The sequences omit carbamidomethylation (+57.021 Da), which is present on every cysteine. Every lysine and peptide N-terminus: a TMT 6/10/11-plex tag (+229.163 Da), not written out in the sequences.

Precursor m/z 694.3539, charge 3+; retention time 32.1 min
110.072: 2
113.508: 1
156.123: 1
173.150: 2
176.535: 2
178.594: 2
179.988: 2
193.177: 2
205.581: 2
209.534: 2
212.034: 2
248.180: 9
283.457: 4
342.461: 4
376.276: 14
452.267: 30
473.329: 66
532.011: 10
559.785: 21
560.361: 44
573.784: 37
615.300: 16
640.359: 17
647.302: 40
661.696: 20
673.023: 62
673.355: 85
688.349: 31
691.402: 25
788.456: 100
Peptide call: KGSGDY[Phospho]M[Oxidation]PMSPK, probability 99%
Chemical formula: C79[13C]12H149N17[15N]3O28PS2; Monoisotopic mass: 2080.0343 Da; Precursor mass error: +2.7 ppm; Bonds covered: 7 of 11; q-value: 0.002; Source protein: Insulin receptor substrate 1 (IRS1, P35568)
Peak assignments: 376.276 [y1], 452.267 [b5++], 473.329 [y2], 560.361 [y3], 573.784 [b6++], 647.302 [b7++], 661.696 [parent-H3PO4+++], 673.023 [parent-CH4SO+++], 673.355 [parent-CH4SO+++ 13C], 688.349 [parent-H2O+++], 691.402 [y4], 788.456 [y5]

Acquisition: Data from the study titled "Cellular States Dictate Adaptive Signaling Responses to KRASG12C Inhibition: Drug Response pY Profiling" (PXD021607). The sample is from Homo sapiens. Sample details: material: KRAS G12C lung cancer cell lines; genotype: KRAS G12C; extract: phosphotyrosine peptide enrichment (anti-pY-1000 and IMAC). Protease used: trypsin. The instrument used was Q Exactive.